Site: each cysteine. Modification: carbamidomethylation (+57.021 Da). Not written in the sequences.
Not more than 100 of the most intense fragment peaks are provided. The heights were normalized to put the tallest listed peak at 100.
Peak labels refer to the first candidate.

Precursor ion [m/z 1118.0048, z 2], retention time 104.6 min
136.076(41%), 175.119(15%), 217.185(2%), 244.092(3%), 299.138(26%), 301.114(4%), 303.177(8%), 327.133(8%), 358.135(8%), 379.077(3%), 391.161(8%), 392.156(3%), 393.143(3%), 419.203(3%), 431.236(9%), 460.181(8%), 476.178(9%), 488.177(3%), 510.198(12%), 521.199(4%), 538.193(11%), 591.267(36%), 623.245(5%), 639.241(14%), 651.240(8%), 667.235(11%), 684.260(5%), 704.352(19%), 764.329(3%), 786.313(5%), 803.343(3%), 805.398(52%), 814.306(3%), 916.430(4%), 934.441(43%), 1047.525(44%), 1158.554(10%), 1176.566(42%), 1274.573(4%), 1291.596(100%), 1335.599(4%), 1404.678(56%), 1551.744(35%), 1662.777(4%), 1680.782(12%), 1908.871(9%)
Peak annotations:
imm Y	136.076
y1	175.119
int(NE)	244.092
a2	299.138
int(GNE)	301.114
y2	303.177
b2	327.133
int(GGNE)	358.135
int(NEF)	391.161
int(YGGN)	392.156
y3	431.236
b5-NH3	538.193
y4	591.267
b6-NH3	667.235
b6	684.260
y5	704.352
y6	805.398
b7-NH3	814.306
y7-H2O	916.430
y7	934.441
y8	1047.525
y9-H2O	1158.554
y9	1176.566
y10-NH3	1274.573
y10	1291.596
y11	1404.678
y12	1551.744
y13-H2O	1662.777
y13	1680.782
y16	1908.871
Rank 1: YYGGNEFIDELETLCQQR (very strong)
Mods: only the fixed ones
Molecular formula: C97H143N25O34S
Mass error: +0.0 ppm
Share of listed intensity explained: 87%
Protein: Serine hydroxymethyltransferase (KK1_017457, A0A151T787)
Location: 135-152
Protein's organism: Cajanus cajan
Precursor neutral mass: 2233.995 Da

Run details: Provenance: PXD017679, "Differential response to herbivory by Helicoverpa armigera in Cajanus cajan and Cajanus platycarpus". The sample comes from Cajanus cajan. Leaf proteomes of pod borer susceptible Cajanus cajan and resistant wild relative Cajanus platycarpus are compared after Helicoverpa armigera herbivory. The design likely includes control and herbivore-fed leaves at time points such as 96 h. The sample: material: leaf. Cleaved with trypsin. Measured on Q Exactive HF.